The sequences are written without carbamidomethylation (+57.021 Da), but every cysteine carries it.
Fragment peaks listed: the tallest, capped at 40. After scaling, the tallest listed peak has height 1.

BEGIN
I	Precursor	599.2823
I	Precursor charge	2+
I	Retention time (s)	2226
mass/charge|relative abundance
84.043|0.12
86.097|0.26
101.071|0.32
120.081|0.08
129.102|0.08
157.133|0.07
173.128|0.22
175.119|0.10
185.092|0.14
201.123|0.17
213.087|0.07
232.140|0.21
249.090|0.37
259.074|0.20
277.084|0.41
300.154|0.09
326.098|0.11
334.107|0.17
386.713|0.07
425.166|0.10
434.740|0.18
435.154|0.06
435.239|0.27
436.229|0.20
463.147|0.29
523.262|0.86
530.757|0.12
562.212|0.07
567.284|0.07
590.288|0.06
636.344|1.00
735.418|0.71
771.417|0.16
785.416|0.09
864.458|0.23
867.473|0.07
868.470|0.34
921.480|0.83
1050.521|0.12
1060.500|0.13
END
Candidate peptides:
  M(ox)EGEVISGFGR: 0.99
PTMs: oxidation on M1; Calculated monoisotopic mass: 1196.5496 Da; Mass error: +0.4 ppm; Share of listed intensity explained: 74%; Cleavages seen: 9 of 10; Source protein: Riboflavin kinase (SMACR_06141, A0A8S8ZJ28); Protein positions: 28-38; Protein's organism: Sordaria macrospora; Residues the ladder does not order: G8-F9
Fragment ions: 84.043 imm. E-18; 86.097 imm. L/I; 120.081 imm. F; 173.128 int. IS-28; 175.119 y1; 201.123 int. IS; 213.087 b2-64; 232.140 y2; 249.090 a2; 259.074 b2-18; 277.084 b2; 334.107 b3; 435.154 a4; 436.229 y4; 463.147 b4; 523.262 y5; 562.212 b5; 567.284 prec-64^2; 636.344 y6; 735.418 y7; 864.458 y8; 921.480 y9; 1050.521 y10

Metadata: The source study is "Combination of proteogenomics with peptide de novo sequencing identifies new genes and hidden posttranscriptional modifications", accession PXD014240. The sample is from Sordaria macrospora. Recorded for this sample: strain: R19027 (wild type); genotype: wild type; genome: PRJNA391581; material: mycelium; time: 7 days; medium: BMM liquid medium; method: trypsin digestion, pH 8. Enzyme used for proteolysis: trypsin.